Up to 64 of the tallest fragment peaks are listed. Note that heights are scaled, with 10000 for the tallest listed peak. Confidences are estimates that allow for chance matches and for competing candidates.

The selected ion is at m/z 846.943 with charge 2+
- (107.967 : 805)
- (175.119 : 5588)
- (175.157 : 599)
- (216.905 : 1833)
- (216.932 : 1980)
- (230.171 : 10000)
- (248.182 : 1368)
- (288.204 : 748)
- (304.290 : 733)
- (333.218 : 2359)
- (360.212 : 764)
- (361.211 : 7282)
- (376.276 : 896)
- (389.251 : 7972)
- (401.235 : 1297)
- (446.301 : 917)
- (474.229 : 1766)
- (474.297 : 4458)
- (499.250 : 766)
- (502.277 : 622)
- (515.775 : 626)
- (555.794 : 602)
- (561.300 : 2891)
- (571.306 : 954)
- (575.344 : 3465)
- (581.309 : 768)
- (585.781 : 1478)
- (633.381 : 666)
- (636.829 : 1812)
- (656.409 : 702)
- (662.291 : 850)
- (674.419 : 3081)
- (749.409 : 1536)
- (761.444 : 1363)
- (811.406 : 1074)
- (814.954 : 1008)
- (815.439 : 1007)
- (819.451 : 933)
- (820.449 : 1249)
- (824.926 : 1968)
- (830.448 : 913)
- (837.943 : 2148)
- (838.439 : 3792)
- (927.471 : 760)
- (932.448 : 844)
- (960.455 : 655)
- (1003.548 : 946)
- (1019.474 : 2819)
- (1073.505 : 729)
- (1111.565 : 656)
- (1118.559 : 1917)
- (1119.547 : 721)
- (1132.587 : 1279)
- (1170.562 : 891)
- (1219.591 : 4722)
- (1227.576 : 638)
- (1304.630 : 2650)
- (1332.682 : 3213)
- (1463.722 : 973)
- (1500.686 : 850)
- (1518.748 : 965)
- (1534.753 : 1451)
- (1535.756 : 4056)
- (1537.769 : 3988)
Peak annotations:
ion	m/z
y1	175.119
intact tag	230.171
y2	288.204
a1	333.218
b1	361.211
y3	389.251
a2	446.301
b2	474.297
y5	561.300
b3	575.344
b4-H2O	656.409
b4	674.419
b5	761.444
prec-H2O++	837.943
prec-NH3++	838.439
y8	932.448
b7	1003.548
y9	1019.474
y10	1118.559
b8	1132.587
y11	1219.591
b10	1304.630
y12	1332.682
Best hit: [+229.1629]-MITVSNQEGDTIR
Match confidence: 0.99
Mods: a TMT 6/10/11-plex tag on the N-terminus | Formula: C67[13C]4H122N19[15N]O25S | Calculated mass: 1691.8715 Da | Neutral mass: 1691.871 Da | Stretches of unproven order: N6-Q7, G9-D10

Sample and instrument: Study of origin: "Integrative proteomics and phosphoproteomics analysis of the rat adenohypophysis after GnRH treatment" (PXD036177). The sample derives from Rattus norvegicus. Recorded for this sample: material: adenohypophysis; multiplexed conditions: negative control and GnRH (gonadorelin) treated. Protein cleavage by trypsin. Instrument: Q Exactive HF, HCD.